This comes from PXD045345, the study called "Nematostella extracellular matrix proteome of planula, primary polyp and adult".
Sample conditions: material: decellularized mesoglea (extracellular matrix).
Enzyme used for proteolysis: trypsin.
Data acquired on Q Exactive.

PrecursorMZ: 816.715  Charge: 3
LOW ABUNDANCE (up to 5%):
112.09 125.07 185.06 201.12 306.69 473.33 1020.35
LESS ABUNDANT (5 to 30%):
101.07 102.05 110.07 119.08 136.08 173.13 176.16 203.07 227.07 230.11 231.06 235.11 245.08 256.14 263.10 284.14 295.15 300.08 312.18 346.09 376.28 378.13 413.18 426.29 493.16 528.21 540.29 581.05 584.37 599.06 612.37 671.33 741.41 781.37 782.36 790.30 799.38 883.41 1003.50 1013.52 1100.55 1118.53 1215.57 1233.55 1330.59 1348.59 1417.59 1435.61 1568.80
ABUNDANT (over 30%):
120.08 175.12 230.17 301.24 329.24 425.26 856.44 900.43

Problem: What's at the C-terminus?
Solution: That is arginine (R).

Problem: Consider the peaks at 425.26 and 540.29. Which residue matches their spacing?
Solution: The two peaks differ by 115.03; this matches aspartate (D), residue mass 115.03.

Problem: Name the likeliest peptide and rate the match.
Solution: (+229.16)-VPWEDFDDDALTQM(+15.99)DIHR
ID confidence: 99%

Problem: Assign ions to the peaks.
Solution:
immonium Q	101.07
immonium E	102.05
immonium H	110.07
immonium R-NH3	112.09
immonium F	120.08
y1	175.12
int DD-CO	203.07
int ED-H2O	227.07
int TQ	230.11
cleaved tag	230.17
int DD	231.06
int DF-CO	235.11
int ED	245.08
int PW-CO	256.14
int DF	263.10
int PW	284.14
y2-NH3	295.15
a1	301.24
y2	312.18
b1	329.24
int DDD	346.09
int DFD	378.13
int PWE	413.18
y3	425.26
b2	426.29
int DFDD	493.16
int PWED	528.21
y4	540.29
a3	584.37
b3	612.37
b4	741.41
int PWEDFD	790.30
b5	856.44
b6	1003.50
y9	1100.55
b7	1118.53
y10	1215.57
b8	1233.55
b9	1348.59